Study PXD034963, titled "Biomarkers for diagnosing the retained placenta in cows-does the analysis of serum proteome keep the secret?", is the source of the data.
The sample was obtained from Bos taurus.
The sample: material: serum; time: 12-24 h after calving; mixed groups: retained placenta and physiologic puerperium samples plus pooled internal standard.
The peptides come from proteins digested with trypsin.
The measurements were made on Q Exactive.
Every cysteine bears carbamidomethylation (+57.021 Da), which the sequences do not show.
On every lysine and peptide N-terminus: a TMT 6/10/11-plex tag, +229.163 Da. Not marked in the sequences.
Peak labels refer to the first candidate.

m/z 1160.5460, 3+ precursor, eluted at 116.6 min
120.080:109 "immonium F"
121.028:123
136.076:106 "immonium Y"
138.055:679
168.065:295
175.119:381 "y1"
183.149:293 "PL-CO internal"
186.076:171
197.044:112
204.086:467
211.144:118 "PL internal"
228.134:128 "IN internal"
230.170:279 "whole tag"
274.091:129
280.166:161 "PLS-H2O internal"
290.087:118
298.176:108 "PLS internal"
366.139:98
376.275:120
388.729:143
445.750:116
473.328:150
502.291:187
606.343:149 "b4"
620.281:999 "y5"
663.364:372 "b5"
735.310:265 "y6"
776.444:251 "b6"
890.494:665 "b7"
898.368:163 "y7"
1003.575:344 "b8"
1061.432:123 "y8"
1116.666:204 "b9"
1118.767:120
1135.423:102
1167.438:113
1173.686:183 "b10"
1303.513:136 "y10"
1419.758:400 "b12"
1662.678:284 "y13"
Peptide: TAGFGINILGMDPLSTPFDNQYYN[+0.9840]GLCDR, 0.90
PTMs: deamidation on N24 | Chemical formula: C151[13C]4H232N37[15N]O49S2 | Monoisotopic mass: 3478.6376 Da | Mass error: -6.2 ppm | Share of listed intensity explained: 66% | Backbone bonds with an ion: 15 of 28 | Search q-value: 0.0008 | Precursor neutral mass: 3478.616 Da | Residues the ladder does not order: T1-F4, M11-D12, P13-T16, P17-D19, N20-Q21, G25-D28